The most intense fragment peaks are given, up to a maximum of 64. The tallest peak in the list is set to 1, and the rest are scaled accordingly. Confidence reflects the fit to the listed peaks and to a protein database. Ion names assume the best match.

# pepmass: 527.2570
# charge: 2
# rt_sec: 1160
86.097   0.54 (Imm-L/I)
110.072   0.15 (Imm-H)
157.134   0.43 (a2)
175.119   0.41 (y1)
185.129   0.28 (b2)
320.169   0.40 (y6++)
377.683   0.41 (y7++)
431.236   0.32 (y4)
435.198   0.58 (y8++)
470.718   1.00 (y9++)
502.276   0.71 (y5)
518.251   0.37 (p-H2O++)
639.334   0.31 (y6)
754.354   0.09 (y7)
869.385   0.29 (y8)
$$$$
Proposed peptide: LADDHANAAR, very high
Molecular formula: C42H68N16O16; Calculated monoisotopic mass: 1052.4999 Da; Precursor error: -0.4 ppm; Intensity explained: 100%; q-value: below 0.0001; Source protein: Low specificity L-threonine aldolase (PA0902, G3XD13)

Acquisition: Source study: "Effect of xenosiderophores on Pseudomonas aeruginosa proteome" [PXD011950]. The specimen is from Pseudomonas aeruginosa PAO1. Experimental condition: strain: PAO1; material: cell lysate; medium: iron-starvation medium. Peptides were produced with trypsin as the protease. Recorded on Q Exactive.